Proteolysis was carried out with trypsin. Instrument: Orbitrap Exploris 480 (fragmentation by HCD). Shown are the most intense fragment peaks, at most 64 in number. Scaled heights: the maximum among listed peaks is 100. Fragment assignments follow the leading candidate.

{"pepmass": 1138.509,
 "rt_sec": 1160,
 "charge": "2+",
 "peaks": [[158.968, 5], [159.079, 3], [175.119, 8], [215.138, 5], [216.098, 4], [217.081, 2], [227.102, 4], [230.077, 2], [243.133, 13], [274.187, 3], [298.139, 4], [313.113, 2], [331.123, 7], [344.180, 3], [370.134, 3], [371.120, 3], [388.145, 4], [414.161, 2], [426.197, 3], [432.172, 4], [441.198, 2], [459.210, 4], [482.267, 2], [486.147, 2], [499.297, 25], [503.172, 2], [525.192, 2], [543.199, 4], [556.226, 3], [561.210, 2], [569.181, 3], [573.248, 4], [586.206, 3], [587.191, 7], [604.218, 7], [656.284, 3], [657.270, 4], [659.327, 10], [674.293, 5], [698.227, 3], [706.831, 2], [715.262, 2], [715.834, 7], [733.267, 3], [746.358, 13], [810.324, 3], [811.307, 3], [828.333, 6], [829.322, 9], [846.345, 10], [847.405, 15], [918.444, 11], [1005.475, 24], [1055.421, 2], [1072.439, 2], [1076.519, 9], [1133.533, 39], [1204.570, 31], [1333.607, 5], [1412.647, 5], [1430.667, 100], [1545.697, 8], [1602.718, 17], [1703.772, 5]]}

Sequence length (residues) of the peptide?
A total of 22 residues.

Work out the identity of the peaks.
175.12 = y1; 274.19 = y2; 499.30 = y4; 659.33 = y5; 746.36 = y6; 847.41 = y7; 918.44 = y8; 1005.48 = y9; 1076.52 = y10; 1133.53 = y11; 1204.57 = y12; 1333.61 = y13; 1430.67 = y14; 715.83 = y14++; 1545.70 = y15; 1602.72 = y16; 1703.77 = y17; 243.13 = b2; 344.18 = b3; 459.21 = b4; 573.25 = b5; 674.29 = b6; 846.35 = b8; 1072.44 = b10; 482.27 = y4-NH3; 1412.65 = y14-H2O; 706.83 = y14-H2O++; 441.20 = b4-H2O; 556.23 = b5-NH3; 656.28 = b6-H2O; 657.27 = b6-NH3; 828.33 = b8-H2O; 829.32 = b8-NH3; 1055.42 = b10-NH3; 215.14 = a2; 216.10 = internal NT; 217.08 = internal TD; 227.10 = internal PE; 230.08 = internal DN; 298.14 = internal PEA; 313.11 = internal TDN-H2O; 331.12 = internal TDN; 388.15 = internal DNTG; 426.20 = internal PEAGA; 432.17 = internal TDNT

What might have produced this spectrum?
IETDNTGDPEAGASATSC(cam)PQVR
ID confidence: confident, 99%

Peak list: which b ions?
b2, b3, b4, b5, b6, b8 and b10.

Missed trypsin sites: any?
There are none.